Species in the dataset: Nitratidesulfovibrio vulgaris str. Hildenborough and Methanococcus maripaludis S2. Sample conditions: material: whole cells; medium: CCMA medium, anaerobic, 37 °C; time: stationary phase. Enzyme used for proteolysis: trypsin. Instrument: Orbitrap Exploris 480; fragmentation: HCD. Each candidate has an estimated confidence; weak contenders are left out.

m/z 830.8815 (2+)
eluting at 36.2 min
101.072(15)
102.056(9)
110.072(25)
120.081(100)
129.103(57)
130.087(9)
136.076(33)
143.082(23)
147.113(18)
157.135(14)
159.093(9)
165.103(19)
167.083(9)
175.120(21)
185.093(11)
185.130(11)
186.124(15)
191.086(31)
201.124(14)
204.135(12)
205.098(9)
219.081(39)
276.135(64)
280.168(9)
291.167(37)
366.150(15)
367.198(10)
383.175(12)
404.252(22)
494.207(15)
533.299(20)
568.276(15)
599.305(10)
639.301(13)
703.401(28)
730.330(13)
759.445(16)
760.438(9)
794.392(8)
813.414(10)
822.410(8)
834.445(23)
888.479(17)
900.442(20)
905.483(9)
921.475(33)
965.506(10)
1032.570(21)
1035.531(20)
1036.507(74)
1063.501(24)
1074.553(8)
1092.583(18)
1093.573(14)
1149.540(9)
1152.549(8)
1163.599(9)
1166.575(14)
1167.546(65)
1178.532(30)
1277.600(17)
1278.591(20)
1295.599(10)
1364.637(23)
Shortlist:
1. SMFQMN[+0.9840]SMGLEISGK: 99%
Modified residues: deamidation on N6
Monoisotopic mass: 1659.7307 Da
Error: +10.7 ppm
Protein match: Heat shock protein Hsp20 (hsp20, Q6LZE5)
Residues: 33-47
Precursor neutral mass: 1659.748 Da
Fragment assignments:
immonium Q: 101.072
immonium E: 102.056
immonium F: 120.081
y1-H2O: 129.103
y1-NH3: 130.087
y1: 147.113
y2-H2O: 186.124
a2: 191.086
int(IS): 201.124
y2: 204.135
b2: 219.081
int(FQ): 276.135
y3: 291.167
b3: 366.150
y4: 404.252
b4: 494.207
y5: 533.299
y12-H2O 2+: 639.301
y7: 703.401
y8: 834.445
y9: 921.475
y10: 1036.507
y11-H2O: 1149.540
y11: 1167.546
y12-H2O: 1277.600
y12: 1295.599